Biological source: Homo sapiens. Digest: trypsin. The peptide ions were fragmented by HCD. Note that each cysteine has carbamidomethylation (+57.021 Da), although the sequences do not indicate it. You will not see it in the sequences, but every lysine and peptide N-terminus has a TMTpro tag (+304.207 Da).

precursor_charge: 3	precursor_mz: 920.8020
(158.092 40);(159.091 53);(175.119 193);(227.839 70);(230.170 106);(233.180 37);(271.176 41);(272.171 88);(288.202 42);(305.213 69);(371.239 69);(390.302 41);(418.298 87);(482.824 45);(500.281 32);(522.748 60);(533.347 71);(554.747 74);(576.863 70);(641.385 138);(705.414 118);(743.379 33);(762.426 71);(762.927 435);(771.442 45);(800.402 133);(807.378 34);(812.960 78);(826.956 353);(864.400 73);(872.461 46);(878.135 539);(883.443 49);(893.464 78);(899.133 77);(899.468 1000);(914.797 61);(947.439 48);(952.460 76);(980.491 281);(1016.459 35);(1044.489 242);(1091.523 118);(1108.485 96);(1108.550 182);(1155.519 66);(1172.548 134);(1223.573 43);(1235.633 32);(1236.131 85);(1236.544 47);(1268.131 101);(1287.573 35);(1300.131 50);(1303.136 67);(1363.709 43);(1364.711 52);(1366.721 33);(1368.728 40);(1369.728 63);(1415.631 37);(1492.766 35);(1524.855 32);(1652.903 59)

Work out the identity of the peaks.
y1 +R	175.12
y2 +I	288.20
y6	807.38
y7 +G	864.40
y9 +PM[Oxidation]	1108.49
y9²⁺	554.75
y10 +Q	1236.54
b1 +L	418.30
b3²⁺ +KN	482.82
b4²⁺ +T	533.35
b5²⁺ +S	576.86
b6²⁺ +E	641.39
b7²⁺ +Q	705.41
b8 +D	1524.86
b8²⁺	762.93
b9 +Q	1652.90
b9²⁺	826.96
y1-NH3	158.09
y2-NH3	271.18
y3-CH4SO	371.24
y4-CH4SO	500.28
y6-CH4SO	743.38
y7-CH4SO	800.40
y8-CH4SO	947.44
y9-CH4SO	1044.49
y9-CH4SO²⁺	522.75
y10-CH4SO	1172.55
y11-CH4SO	1287.57
y12-CH4SO	1415.63
a1	390.30
precursor-CH4SO³⁺	899.47
precursor-H2O³⁺	914.80
imm. W	159.09
tag ion	305.21

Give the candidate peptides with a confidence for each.
LKNTSEQDQPM[Oxidation]GGWEM[Oxidation]IR
Estimated confidence: secure, 98%

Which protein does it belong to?
Lamin-B1 (LMNB1, P20700), residues 456 to 473.